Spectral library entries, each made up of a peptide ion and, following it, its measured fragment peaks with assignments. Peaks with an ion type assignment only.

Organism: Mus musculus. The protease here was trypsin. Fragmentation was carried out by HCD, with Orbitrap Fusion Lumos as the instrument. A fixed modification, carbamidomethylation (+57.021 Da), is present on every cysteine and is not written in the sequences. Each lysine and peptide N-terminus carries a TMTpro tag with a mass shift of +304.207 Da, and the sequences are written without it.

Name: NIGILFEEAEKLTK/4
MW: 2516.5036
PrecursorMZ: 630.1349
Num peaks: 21
102.055 33 immonium E
120.081 34 immonium F
305.215 25 tag ion
419.258 14 b1
451.321 33 y1
532.343 9 b2
549.382 20 y4++
552.369 52 y2
589.364 65 b3
613.903 18 y5++
633.390 10 int(AEK)
649.422 22 y6++
665.453 23 y3
674.453 14 a4
702.449 100 b4
713.944 16 y7++
762.434 9 int(EAEK)
778.465 18 y8++
815.533 65 b5
851.999 16 y9++
962.602 10 b6
Est. probability: 0.99

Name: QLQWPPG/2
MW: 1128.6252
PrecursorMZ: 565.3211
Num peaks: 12
159.092 30 immonium W
173.092 53 y2
270.145 100 y3
305.214 27 tag ion
405.279 4 a1
433.273 37 b1
518.361 6 a2
546.357 31 b2
646.420 11 a3
674.416 94 b3
832.501 22 a4
860.494 15 b4
Est. probability: 0.90

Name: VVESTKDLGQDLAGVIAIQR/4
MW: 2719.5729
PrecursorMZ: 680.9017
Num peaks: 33
102.055 9 immonium E
175.119 17 y1
186.087 11 int(GQ)
201.123 12 int(VE-CO)
229.118 7 int(VE)
244.093 13 int(QD)
286.152 8 y2-NH3
301.114 21 int(GQD)
305.215 18 tag ion
404.283 26 b1
416.262 19 y3
487.299 45 y4
503.352 28 b2
548.336 7 int(KD)
600.383 64 y5
617.886 8 b6-H2O++
626.892 36 b6++
632.394 28 b3
649.389 7 int(TKD)
684.405 100 b7++
699.451 12 y6
736.419 8 int(STKD)
740.948 46 b8++
741.449 58 b8++ 13C
756.473 99 y7
769.460 21 b9++
769.957 29 b9++ 13C
827.511 74 y8
891.001 60 b11++
891.503 96 b11++ 13C
1011.571 8 b14++
1055.619 12 y10
1056.624 12 y10 13C
Est. probability: 0.99